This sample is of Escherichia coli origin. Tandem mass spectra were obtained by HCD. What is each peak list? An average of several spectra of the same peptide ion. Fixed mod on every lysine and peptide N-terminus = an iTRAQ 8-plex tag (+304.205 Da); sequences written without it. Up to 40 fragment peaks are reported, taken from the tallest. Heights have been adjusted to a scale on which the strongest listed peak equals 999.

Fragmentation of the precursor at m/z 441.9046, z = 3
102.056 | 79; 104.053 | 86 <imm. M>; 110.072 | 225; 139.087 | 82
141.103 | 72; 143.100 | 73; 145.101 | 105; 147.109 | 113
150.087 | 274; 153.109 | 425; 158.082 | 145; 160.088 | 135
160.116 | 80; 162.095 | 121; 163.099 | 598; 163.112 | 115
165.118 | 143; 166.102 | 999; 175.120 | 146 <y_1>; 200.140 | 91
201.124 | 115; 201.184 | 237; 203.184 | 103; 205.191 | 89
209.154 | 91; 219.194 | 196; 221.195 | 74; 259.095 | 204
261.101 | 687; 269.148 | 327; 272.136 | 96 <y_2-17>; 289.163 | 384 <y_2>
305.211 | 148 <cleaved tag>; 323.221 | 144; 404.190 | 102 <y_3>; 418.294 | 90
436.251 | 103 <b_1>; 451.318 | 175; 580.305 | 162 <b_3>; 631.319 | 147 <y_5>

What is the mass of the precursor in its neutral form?
Neutral mass: 1322.692 Da; formula: (m/z − 1.00728) × 3.

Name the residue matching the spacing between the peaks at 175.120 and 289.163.
The difference is 114.043, which corresponds to asparagine (N), residue mass 114.043.

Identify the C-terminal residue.
R, that is, arginine.

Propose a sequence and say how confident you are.
MSGINIDNR
Posterior probability: 0.99

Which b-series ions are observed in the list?
b1 and b3.

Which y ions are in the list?
y1, y2, y3 and y5.

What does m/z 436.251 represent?
At m/z 436.251: b_1, corresponding to the first residue (M), charge 1+.